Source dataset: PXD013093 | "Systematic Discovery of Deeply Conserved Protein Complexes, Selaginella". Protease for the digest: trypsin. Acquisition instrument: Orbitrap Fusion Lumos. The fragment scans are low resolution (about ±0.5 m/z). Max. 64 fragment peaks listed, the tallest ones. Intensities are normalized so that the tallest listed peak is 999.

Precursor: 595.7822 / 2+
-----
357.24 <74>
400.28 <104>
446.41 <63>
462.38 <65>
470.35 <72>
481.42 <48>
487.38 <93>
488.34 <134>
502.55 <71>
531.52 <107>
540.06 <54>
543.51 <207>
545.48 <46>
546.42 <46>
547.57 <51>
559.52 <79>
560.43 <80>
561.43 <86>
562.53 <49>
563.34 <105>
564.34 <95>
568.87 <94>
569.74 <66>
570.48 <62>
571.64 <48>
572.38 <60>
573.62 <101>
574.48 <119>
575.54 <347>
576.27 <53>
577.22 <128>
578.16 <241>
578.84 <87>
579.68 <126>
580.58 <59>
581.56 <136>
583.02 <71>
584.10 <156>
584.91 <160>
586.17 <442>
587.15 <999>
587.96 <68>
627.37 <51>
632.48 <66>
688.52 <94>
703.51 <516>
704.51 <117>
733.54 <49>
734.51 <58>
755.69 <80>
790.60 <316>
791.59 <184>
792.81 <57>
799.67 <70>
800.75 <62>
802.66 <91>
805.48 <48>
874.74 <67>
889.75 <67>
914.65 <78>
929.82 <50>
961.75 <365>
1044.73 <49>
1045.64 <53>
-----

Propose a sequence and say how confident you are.
ADDSVGAEVEAK
Certainty: firm

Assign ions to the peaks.
- 446.41: y4+
- 470.35: b5-H2O+
- 488.34: b5+
- 545.48: b6+
- 560.43: y11++
- 575.54: y5+
- 587.15: p-H2O++
- 703.51: y7+
- 704.51: y7+ isotope
- 802.66: y8+
- 1044.73: b11+